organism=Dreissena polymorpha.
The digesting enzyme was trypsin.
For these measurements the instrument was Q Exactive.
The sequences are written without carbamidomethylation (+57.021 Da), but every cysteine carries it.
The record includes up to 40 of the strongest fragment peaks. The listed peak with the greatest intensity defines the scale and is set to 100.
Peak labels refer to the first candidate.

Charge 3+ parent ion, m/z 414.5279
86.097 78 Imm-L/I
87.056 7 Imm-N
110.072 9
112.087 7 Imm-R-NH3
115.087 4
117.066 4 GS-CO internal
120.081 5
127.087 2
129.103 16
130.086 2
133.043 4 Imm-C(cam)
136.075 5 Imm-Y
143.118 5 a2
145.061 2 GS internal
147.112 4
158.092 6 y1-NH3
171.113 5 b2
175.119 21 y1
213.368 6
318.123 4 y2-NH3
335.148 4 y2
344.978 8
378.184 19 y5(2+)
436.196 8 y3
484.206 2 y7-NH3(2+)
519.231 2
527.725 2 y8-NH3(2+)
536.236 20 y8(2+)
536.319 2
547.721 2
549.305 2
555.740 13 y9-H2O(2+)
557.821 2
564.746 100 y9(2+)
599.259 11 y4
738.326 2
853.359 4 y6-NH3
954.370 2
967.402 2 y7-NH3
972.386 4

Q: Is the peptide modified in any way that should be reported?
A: None to report.

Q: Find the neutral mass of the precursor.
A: By the relation M = (m/z − 1.00728) × 3, M is 1240.562 Da.

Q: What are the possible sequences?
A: LGSNDRYTCR (high, 99%)